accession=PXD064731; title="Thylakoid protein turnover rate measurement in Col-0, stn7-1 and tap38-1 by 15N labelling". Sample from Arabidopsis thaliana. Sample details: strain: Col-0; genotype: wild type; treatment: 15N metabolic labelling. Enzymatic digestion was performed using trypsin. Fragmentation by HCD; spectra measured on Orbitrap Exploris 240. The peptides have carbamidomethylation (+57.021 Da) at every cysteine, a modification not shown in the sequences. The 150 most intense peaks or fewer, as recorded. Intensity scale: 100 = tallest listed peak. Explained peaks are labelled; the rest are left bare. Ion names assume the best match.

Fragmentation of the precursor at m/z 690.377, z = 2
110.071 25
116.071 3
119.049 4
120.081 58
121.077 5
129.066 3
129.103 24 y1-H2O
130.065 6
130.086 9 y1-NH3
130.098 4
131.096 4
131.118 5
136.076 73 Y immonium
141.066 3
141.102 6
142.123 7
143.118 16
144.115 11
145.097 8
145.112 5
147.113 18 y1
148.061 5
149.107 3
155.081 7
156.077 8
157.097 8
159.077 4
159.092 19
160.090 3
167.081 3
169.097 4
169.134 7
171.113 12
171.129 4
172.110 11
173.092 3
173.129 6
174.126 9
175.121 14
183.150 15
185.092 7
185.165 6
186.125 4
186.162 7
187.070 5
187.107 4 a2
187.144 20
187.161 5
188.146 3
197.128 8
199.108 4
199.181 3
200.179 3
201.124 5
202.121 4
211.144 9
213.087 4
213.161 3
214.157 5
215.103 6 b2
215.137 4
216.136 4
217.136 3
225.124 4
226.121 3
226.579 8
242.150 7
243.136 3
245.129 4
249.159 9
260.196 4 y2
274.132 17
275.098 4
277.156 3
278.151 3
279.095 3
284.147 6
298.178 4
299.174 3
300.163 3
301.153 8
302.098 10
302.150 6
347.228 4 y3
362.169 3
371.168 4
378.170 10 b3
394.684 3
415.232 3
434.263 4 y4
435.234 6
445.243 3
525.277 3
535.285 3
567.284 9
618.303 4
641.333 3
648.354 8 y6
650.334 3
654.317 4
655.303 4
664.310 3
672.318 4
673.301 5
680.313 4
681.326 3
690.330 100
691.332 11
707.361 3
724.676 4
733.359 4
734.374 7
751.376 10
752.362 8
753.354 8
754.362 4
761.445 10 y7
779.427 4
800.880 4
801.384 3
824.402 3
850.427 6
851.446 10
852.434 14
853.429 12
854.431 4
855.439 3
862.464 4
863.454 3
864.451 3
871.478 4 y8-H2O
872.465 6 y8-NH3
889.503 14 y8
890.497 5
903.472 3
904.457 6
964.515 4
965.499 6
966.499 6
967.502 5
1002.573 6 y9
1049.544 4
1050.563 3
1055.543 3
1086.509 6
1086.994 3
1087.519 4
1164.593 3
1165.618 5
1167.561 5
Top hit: VDYLQIDVSSIK, probability 99%
Calculated mass: 1378.7344 Da | Matched intensity: 18% | Bond coverage: 9 of 11 | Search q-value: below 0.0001 | Residues whose order the peaks leave open: V1-D2, D7-V8